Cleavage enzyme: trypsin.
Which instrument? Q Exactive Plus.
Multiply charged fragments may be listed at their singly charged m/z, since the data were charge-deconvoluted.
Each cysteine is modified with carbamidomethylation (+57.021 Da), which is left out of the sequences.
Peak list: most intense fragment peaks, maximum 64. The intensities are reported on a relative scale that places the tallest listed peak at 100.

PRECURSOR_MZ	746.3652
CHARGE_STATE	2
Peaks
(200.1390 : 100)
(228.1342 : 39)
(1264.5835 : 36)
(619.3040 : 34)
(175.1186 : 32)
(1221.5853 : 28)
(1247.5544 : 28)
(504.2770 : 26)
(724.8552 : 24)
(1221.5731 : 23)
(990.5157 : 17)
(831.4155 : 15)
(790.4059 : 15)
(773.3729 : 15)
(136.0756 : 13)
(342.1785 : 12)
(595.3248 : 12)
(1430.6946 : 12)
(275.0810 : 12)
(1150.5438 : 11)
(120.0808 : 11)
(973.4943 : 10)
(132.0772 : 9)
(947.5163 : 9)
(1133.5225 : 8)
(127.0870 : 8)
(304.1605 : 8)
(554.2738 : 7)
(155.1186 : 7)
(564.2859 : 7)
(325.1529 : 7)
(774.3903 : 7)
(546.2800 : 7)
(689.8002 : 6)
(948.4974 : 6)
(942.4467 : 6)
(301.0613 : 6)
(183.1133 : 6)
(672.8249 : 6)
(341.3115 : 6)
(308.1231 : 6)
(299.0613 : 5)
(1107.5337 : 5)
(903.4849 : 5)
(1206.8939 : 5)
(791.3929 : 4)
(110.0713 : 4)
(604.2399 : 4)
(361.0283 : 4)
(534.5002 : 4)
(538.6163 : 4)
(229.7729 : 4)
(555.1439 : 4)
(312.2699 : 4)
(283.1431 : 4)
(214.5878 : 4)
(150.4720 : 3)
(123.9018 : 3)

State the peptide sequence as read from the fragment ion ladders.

The precursor m/z of 746.3652 at charge 2+ translates to a neutral mass of 1490.716 Da.

Start at 19.018 (water plus a proton) and follow the y series from the C-terminus:
y1 175.1186: +156.1008 = R
y2 304.1605: +129.0419 = E
y4 504.2770: +200.1165 = a gap that fits L/I + S, or T + V (order open)
y5 619.3040: +115.0270 = D
y6 790.4059: +171.1019 = K(+43.01)
y7 903.4849: +113.0790 = L/I
y8 990.5157: +87.0308 = S
y9 1150.5438: +160.0281 = C(+57.02)
y10 1264.5835: +114.0397 = N
The whole peptide (MH+) lies 227.14 above the last y ion, matching a gap that fits A + R, or L/I + N, or Q + V (order open)

b series from the N-terminal end, starting value H+ (1.007):
b2 228.1342: +227.1269 = a gap that fits A + R, or L/I + N, or Q + V (order open)
b3 342.1785: +114.0443 = N

Partial sequence: {227.1269}NCSLK(carb)D{200.1165}ER. Any L could be I.

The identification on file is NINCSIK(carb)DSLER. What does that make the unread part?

NI accounts for the 227.1269 gap (calc. 227.127).
SL accounts for the 200.1165 gap (calc. 200.116).
Total: 1490.715 Da calculated, 1490.716 Da from the precursor.

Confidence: 90%
Peak annotations: y1 = 175.12, y2 = 304.16, y4 = 504.28, y5 = 619.30, y6 = 790.41, y7 = 903.48, y8 = 990.52, y9 = 1150.54, y10 = 1264.58, b2 = 228.13, b3 = 342.18, y6-NH3 = 773.37, y8-NH3 = 973.49, y9-NH3 = 1133.52, y10-NH3 = 1247.55, b3-NH3 = 325.15, a2 = 200.14, internal NC = 275.08